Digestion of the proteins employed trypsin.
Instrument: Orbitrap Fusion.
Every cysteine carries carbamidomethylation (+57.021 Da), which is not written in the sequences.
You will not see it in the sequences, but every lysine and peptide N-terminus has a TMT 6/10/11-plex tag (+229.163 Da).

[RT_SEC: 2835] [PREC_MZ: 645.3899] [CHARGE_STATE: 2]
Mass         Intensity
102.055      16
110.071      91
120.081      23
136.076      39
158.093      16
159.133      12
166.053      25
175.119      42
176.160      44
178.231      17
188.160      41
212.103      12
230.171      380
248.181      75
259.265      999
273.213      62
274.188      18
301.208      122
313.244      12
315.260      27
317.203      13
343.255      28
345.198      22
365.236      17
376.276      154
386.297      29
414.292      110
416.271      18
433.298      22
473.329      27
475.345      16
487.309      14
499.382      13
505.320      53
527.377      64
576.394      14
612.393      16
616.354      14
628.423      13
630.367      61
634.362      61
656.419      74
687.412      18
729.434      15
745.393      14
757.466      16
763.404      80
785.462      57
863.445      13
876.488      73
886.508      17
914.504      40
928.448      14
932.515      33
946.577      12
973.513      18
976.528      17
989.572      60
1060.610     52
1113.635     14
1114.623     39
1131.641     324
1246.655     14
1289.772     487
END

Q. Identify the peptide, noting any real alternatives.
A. ALLEEEK [almost certain, 99%]

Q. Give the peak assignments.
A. y1 376.28, y2 505.32, y3 634.36, y4 763.40, y5 876.49, y6 989.57, b1 301.21, b2 414.29, b3 527.38, b4 656.42, b5 785.46, b6 914.50, y2-H2O 487.31, y3-H2O 616.35, y4-H2O 745.39, a1 273.21, a2 386.30, a3 499.38, a4 628.42, a5 757.47, a6 886.51, precursor 1289.77, Imm-E 102.06, cleaved tag 230.17

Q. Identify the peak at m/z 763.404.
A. m/z 763.404 represents y4, namely the last 4 residues (EEEK), charge 1+.

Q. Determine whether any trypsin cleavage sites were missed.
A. Zero missed sites.

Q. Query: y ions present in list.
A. y1, y2, y3, y4, y5 and y6.

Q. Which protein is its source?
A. Aspartate aminotransferase (aspB, P53001), residues 346 to 352.